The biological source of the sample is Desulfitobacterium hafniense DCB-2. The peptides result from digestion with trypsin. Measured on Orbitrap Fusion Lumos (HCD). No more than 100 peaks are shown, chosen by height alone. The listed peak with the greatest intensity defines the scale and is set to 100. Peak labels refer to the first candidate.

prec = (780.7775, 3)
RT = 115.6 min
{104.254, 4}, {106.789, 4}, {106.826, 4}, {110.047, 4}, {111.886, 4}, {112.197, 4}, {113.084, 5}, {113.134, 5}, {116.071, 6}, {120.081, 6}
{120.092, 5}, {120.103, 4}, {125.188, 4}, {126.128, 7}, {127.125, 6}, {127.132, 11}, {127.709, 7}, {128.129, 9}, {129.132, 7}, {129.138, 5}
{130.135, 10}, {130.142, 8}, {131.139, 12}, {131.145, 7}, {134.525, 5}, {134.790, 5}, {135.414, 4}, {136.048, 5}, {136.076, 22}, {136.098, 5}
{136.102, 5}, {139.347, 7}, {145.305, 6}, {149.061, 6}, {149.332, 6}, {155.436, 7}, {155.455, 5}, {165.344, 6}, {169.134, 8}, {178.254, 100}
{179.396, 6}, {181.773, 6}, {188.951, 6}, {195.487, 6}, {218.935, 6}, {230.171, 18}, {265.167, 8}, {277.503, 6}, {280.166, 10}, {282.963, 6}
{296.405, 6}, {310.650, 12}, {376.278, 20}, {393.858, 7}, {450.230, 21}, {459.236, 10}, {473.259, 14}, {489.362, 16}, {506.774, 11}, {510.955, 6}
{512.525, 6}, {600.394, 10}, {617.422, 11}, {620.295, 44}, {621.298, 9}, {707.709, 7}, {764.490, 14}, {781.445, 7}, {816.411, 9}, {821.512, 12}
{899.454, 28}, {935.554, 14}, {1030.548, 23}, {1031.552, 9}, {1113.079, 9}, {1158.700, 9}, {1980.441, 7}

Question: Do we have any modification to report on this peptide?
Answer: Yes, record a TMT 6/10/11-plex tag on the N-terminus, oxidation on M3 and a TMT 6/10/11-plex tag on K16.

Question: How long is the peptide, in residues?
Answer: It has 16 residues.

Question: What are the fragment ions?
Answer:
376.28 y1 +K[TMT6plex]
489.36 y2 +L
617.42 y3 +Q
764.49 y4 +F
821.51 y5 +G
935.55 y6 +N
473.26 b2 +[TMT6plex]-EN
620.30 b3 +M[Oxidation]
816.41 b5 +PV
1030.55 b7 +TI
600.39 y3-NH3
899.45 b6-H2O
120.08 imm. F
136.08 imm. Y
230.17 intact tag
126.13 reporter ion
127.13 reporter ion
127.13 reporter ion
128.13 reporter ion
129.13 reporter ion
129.14 reporter ion
130.14 reporter ion
130.14 reporter ion
131.14 reporter ion
131.15 reporter ion
621.30 b3 isotope
1031.55 b7 isotope

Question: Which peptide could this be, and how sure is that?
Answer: [TMT6plex]-ENM[Oxidation]PVTIYLVNGFQLK[TMT6plex]
P(correct): 0.99
Alternative assignments: none in contention

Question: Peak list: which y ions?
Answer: y1, y2, y3, y4, y5 and y6.

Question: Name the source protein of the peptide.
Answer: RNA-binding protein Hfq (hfq, B8FWE3), residues 19 to 34.